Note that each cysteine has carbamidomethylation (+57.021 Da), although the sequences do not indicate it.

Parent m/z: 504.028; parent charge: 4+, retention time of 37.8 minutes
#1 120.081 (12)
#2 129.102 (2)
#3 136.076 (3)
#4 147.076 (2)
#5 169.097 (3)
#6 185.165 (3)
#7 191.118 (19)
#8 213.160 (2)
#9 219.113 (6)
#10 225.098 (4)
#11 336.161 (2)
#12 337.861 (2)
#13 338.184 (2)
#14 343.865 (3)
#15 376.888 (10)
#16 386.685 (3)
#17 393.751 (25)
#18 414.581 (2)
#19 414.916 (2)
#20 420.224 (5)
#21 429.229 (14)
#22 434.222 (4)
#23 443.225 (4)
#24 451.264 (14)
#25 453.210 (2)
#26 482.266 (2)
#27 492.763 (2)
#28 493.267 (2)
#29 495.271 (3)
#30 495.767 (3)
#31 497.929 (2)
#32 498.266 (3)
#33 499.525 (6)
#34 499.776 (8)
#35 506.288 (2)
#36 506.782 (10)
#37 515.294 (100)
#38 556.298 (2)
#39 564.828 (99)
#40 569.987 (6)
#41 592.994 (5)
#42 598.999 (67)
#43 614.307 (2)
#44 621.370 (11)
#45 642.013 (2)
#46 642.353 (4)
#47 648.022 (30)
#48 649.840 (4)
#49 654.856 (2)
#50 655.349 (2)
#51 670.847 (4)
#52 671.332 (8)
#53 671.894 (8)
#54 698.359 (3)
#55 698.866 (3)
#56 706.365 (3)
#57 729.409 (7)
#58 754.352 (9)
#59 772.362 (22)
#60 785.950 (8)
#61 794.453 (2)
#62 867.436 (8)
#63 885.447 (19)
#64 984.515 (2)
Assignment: AFSHIDTLVQDQRILTR (near certain)
Chemical formula: C88H145N27O27; Matched intensity: 86%; Backbone bonds with an ion: 11 of 16; Measured neutral mass: 2012.083 Da; Residues whose order the peaks leave open: Q12-R17
Peak assignments:
- 515.294: y8++
- 564.828: y9++
- 598.999: y15+++
- 648.022: y16+++
- 393.751: y6++
- 772.362: b7
- 191.118: a2
- 885.447: b8
- 451.264: y7++
- 120.081: F immonium
- 621.370: y10++
- 506.782: y8-NH3++
- 376.888: y9+++
- 754.352: b7-H2O
- 671.894: y11++
- 499.776: prec-NH3++++
- 867.436: b8-H2O
- 785.950: y13++
- 729.409: y12++
- 499.525: prec-H2O++++
- 219.113: b2
- 569.987: y14+++
- 225.098: internal SH
- 443.225: b8++
- 434.222: b8-H2O++
- 185.165: internal LV-CO
- 386.685: b7++
- 343.865: y8+++
- 984.515: b9
- 506.288: y8-H2O++
- 336.161: b6++
- 338.184: internal SHI
- 493.267: b9++ isotope
- 614.307: b11++
- 414.916: y10+++ isotope
- 453.210: internal SHID
- 213.160: internal LV
- 492.763: b9++
- 414.581: y10+++

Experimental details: Sample details: run type: standard. Fragmentation method: HCD. Material: synthetic peptides.